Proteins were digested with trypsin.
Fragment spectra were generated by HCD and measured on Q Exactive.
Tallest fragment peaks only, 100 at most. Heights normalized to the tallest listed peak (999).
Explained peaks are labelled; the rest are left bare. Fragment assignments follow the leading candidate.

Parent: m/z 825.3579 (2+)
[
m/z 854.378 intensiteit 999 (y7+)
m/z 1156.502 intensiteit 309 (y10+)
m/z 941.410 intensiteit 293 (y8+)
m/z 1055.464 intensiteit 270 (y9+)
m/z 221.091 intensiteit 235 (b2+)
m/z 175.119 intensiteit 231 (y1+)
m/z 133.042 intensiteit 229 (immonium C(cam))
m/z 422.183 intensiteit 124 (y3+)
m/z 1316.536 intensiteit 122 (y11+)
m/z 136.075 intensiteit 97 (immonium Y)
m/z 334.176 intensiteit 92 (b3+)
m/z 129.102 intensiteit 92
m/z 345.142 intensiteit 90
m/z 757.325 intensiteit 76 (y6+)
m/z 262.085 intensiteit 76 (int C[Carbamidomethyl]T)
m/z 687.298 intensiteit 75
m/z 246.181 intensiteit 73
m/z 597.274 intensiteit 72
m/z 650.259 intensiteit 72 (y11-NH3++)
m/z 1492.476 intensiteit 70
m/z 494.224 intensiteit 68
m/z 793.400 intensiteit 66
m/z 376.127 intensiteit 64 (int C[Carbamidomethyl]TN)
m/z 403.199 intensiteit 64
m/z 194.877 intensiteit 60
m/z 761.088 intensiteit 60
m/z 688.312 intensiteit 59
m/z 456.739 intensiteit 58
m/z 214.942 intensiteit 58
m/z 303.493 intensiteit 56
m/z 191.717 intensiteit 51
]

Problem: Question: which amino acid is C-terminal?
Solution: Arginine, i.e. R.

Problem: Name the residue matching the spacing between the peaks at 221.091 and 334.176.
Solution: Gap 113.085: leucine or isoleucine (L/I), residue mass 113.084.

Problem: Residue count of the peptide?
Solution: The peptide is 14 residues long.

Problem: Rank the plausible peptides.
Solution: YGIC[Carbamidomethyl]TNSPSTFSC[Carbamidomethyl]R - high

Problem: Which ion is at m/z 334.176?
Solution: What appears at m/z 334.176 is b3+, namely the first 3 residues (YGI), charge 1+.

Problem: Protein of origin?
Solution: Nidogen-1 (TRIADDRAFT_57765, B3S0C6, Trichoplax adhaerens), residues 780 to 793.